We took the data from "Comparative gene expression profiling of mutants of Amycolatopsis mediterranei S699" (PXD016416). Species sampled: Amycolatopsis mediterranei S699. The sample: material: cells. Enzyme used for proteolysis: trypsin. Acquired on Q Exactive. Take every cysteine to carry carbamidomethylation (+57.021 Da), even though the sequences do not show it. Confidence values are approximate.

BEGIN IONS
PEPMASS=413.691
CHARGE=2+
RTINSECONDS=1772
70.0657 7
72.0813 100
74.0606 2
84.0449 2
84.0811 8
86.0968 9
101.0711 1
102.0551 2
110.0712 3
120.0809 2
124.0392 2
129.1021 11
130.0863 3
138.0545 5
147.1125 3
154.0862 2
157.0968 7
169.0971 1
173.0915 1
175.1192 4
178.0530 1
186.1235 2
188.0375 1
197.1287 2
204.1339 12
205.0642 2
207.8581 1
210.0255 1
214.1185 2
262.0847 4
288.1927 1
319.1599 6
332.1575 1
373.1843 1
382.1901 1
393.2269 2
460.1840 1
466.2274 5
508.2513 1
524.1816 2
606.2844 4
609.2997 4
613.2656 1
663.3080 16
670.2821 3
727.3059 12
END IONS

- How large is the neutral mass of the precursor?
  Take the m/z, subtract 1.00728, multiply what remains by 2, and you get 825.367 Da.

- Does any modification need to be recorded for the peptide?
  Yes, the peptide carries oxidation on M4.

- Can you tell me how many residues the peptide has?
  It has 8 residues.

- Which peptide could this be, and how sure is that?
  1. VGGM[Oxidation]FDGK | 99%

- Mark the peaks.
  147.1125 y1
204.1339 y2
319.1599 y3
466.2274 y4
613.2656 y5
670.2821 y6
727.3059 y7
157.0968 b2
214.1185 b3
130.0863 y1-17
606.2844 y6-64
663.3080 y7-64
129.1021 a2
186.1235 a3
205.0642 int(GM[Oxidation])
262.0847 int(GGM[Oxidation])
72.0813 imm(V)
84.0811 imm(K-17)
120.0809 imm(F)

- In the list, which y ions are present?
  y1, y2, y3, y4, y5, y6 and y7.